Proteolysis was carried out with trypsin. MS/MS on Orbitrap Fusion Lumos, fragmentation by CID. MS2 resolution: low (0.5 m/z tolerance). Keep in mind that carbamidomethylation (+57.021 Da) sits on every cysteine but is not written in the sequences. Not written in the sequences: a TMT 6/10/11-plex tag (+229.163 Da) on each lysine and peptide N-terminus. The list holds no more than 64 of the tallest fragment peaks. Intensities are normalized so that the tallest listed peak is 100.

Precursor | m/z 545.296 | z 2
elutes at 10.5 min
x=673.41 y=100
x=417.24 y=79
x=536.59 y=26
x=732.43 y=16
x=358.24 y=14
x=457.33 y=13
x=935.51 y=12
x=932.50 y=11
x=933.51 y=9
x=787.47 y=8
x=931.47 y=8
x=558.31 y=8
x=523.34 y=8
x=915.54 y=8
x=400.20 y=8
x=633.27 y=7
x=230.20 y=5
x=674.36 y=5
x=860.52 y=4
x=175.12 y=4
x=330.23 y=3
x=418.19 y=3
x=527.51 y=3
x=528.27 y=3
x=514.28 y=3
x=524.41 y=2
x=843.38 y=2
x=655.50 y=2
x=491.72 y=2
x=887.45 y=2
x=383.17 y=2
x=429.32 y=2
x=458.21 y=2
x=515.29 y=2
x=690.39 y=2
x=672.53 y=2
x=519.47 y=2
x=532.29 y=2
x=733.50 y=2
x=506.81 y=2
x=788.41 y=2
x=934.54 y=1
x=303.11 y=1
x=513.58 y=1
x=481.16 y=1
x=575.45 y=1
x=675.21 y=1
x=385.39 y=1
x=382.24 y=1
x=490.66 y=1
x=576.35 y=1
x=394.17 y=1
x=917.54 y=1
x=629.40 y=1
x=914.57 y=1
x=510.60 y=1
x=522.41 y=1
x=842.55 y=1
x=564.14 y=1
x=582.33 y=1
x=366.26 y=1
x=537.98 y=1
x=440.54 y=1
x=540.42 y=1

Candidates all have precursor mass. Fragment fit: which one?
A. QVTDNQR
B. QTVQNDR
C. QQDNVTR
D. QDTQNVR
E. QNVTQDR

A fits best. b and y ions matched in the spectrum: 13 for A, 7 for B, 6 for C, 5 for D and 8 for E.

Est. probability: 99%
Fragment ions:
b4+: 673.41
y3+: 417.24
prec-H2O++: 536.59
y6+: 732.43
b1+: 358.24
b2+: 457.33
b5+: 787.47
b3+: 558.31
b6+: 915.54
y3-NH3+: 400.20
y5+: 633.27
b4+ iso1: 674.36
y1+: 175.12
a1+: 330.23
y3+ iso1: 418.19
y4-H2O+: 514.28
b2+ iso1: 458.21
y6+ iso1: 733.50
b5+ iso1: 788.41